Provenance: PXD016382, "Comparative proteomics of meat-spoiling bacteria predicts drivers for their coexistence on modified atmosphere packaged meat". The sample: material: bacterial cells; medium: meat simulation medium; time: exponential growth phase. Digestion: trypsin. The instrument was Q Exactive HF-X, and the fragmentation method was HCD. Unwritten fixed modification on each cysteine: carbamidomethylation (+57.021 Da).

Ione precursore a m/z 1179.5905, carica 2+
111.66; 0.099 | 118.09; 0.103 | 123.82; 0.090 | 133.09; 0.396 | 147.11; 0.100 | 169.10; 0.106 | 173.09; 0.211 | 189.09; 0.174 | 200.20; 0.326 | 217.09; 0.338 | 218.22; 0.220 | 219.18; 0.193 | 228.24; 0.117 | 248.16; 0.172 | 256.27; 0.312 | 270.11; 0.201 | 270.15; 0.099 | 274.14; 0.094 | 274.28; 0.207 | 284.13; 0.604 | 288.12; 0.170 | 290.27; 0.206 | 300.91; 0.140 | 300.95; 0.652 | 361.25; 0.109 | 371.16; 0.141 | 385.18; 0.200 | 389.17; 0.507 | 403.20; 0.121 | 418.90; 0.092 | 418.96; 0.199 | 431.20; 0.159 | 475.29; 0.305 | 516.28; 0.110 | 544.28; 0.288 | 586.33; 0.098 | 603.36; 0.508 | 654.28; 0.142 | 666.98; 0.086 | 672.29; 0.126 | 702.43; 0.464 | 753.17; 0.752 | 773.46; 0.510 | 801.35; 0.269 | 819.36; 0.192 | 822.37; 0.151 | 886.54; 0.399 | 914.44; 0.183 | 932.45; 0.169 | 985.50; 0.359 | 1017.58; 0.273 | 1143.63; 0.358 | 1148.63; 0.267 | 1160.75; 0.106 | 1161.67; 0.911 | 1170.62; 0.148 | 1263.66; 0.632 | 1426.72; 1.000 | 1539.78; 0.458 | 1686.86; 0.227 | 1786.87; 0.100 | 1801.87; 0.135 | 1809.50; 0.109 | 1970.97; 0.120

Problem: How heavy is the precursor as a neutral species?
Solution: 2357.166 Da, i.e. (m/z − 1.00728) × 2.

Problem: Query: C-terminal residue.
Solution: Lysine [K].

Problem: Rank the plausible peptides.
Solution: ATDTPADFLYDMMLAVQNLTK
Probability correct: 99%

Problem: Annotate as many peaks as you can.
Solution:
  147.11 y1
  248.16 y2
  361.25 y3
  475.29 y4
  603.36 y5
  702.43 y6
  773.46 y7
  886.54 y8
  1017.58 y9
  1148.63 y10
  1263.66 y11
  1426.72 y12
  1686.86 y14
  985.50 y17^2+
  173.09 b2
  288.12 b3
  389.17 b4
  672.29 b7
  819.36 b8
  932.45 b9
  586.33 y5-17
  270.11 b3-18
  371.16 b4-18
  654.28 b7-18
  801.35 b8-18
  914.44 b9-18
  169.10 int(PA)
  189.09 int(TD-28)
  217.09 int(TD)
  270.15 int(TPA)
  284.13 int(PAD)
  431.20 int(PADF)
  544.28 int(PADFL)

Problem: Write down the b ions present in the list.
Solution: b2, b3, b4, b7, b8 and b9.